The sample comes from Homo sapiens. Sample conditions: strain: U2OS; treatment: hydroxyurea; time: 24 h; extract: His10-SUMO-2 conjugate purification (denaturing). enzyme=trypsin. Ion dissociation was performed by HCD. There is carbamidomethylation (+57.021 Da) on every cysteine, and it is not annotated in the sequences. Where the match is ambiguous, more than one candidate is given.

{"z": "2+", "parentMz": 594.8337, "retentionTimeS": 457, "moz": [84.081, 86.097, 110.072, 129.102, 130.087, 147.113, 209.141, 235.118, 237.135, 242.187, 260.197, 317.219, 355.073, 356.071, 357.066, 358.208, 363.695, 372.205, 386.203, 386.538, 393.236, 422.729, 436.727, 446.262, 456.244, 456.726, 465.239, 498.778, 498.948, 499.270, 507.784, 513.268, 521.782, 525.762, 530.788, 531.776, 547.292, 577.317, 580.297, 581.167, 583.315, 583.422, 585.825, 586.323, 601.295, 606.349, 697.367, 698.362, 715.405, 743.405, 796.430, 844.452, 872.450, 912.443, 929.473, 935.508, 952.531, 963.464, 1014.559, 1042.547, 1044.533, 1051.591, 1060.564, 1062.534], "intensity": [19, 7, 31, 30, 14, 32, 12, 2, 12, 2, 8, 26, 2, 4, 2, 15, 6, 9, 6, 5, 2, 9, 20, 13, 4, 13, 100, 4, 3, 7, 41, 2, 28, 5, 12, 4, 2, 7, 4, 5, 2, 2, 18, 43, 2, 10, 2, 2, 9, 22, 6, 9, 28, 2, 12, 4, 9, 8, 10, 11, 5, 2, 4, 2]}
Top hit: HVRVNHEGIK
Estimated confidence: 0.99
Modifications: none | Formula: C51H85N19O14 | Theoretical neutral mass: 1187.6523 Da | Share of listed intensity explained: 76% | Bond coverage: 9 of 9 | Protein: Zinc finger protein 687 (ZNF687, Q8N1G0) | Protein positions: 1011-1020 | Organism: Homo sapiens | Stretches of unproven order: none
Marked peaks:
84.081  K-NH3 immonium
86.097  L/I immonium
110.072  H immonium
129.102  y1-H2O
130.087  y1-NH3
147.113  y1
209.141  a2
237.135  b2
242.187  y2-H2O
260.197  y2
317.219  y3
363.695  b6-NH3²⁺
372.205  b6²⁺
393.236  b3
436.727  b7²⁺
446.262  y4
456.726  b8-NH3²⁺
465.239  b8²⁺
513.268  b9-NH3²⁺
521.782  b9²⁺
583.315  y5
585.825  parent-H2O²⁺
586.323  parent-NH3²⁺
606.349  b5
697.367  y6
743.405  b6
796.430  y7
844.452  a7
872.450  b7
912.443  b8-NH3
929.473  b8
935.508  y8-NH3
952.531  y8
1014.559  a9
1042.547  b9
1051.591  y9